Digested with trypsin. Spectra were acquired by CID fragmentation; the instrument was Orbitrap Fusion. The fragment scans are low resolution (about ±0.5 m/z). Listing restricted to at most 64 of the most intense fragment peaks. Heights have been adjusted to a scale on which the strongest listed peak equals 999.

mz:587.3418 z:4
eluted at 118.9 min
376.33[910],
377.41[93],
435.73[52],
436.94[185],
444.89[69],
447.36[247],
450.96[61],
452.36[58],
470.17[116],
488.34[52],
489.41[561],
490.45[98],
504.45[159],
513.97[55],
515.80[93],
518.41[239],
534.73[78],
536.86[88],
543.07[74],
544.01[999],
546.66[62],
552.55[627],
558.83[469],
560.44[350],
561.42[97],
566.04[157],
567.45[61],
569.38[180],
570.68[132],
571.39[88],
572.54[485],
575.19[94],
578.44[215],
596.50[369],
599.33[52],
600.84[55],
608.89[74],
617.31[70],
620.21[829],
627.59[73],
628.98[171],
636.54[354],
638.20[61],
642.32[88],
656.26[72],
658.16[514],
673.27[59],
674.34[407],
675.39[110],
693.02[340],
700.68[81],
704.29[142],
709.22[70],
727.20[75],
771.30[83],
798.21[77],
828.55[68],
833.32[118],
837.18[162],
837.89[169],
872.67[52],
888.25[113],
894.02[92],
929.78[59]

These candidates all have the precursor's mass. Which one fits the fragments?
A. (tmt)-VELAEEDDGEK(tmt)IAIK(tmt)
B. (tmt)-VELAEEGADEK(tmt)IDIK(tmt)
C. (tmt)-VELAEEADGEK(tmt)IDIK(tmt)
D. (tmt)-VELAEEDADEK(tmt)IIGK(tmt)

Final answer: A, (tmt)-VELAEEDDGEK(tmt)IAIK(tmt).

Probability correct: 99%
Annotated peaks: y1 = 376.33, y1 iso1 = 377.41, y2 = 489.41, y2 iso1 = 490.45, y3 = 560.44, y3 iso1 = 561.42, b8(2+) = 566.04, b3 = 571.39, y7(2+) = 608.89, b4 = 642.32, b5 = 771.30, b11(2+) = 837.89, b12(2+) = 894.02, b13(2+) = 929.78